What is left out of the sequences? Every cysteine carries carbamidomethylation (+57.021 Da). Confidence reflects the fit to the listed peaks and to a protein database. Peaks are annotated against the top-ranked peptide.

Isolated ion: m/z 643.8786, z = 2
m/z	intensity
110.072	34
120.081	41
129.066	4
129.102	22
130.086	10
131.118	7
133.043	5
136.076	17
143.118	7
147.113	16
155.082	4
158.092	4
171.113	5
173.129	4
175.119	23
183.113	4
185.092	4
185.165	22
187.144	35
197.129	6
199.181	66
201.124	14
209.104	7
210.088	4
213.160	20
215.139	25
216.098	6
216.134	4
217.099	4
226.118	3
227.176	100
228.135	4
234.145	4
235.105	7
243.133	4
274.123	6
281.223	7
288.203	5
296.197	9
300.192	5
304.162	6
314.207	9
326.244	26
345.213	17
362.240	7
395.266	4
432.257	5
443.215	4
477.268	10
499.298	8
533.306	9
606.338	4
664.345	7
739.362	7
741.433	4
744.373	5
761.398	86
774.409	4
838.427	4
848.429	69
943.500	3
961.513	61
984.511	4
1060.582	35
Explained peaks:
175.12	y1 +R
432.26	y4 +GVT
533.31	y5 +T
664.35	y6 +M
761.40	y7 +P
848.43	y8 +S
961.51	y9 +L
1060.58	y10 +V
227.18	b2 +LL
326.24	b3 +V
158.09	y1-NH3
744.37	y7-NH3
943.50	y9-H2O
199.18	a2
173.13	internal LS-CO
183.11	internal LS-H2O
185.09	internal SP
185.17	internal LV-CO
201.12	internal LS
213.16	internal LV
300.19	internal VLS
Likeliest peptide: LLVLSPMTGVTR (confidence 0.99)
Mods: none
Elemental formula: C57H103N15O16S
Observed mass: 1285.743 Da
Order not shown by the fragments: G9-T11

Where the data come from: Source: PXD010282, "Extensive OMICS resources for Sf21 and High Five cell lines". The study's record names Spodoptera frugiperda and Trichoplusia ni. Sample details: strain: Sf21; material: cells; extract: tryptic peptides, high pH reversed-phase prefractionated; method: MaxQuant Andromeda peak list, HCD FTMS. For digestion, trypsin was used. Where isotope peaks gave a fragment's charge, it was converted to its singly charged m/z.